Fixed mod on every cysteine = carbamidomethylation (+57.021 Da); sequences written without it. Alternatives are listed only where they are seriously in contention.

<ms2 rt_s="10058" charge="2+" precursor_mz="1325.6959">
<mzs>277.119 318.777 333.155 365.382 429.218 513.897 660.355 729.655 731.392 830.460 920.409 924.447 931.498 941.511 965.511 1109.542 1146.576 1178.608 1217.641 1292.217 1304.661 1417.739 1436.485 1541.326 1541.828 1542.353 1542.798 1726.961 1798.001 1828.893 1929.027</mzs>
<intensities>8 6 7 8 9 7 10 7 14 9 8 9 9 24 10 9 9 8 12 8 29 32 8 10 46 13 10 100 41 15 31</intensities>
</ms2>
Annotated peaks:
y6	660.355
y7 +A	731.392
y8 +V	830.460
y9 +T	931.498
y12 +ATN	1217.641
y13 +S	1304.661
y14 +L	1417.739
y17 +PLV	1726.961
y18 +A	1798.001
y19 +M	1929.027
b2 +FE	277.119
internal QGF	333.155
Proposed sequence: FEQGFIMAPLVLSATNTVADVIDAK
P(correct): 90%
Mods: none
Molecular formula: C120H192N28O37S
Theoretical neutral mass: 2649.3724 Da
Precursor mass error: +1.8 ppm
Matched intensity: 58%
Cleavages seen: 11 of 24
Observed mass: 2649.377 Da
Residues the ladder does not order: F1-E2, Q3-I6, P9-V11, A14-N16, D20-K25

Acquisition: The biological material was derived from Nematostella vectensis. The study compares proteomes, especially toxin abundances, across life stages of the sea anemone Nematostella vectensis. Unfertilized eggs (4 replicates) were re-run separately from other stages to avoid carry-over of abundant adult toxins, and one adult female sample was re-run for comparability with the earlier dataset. enzyme=trypsin. Measured on Q Exactive (HCD).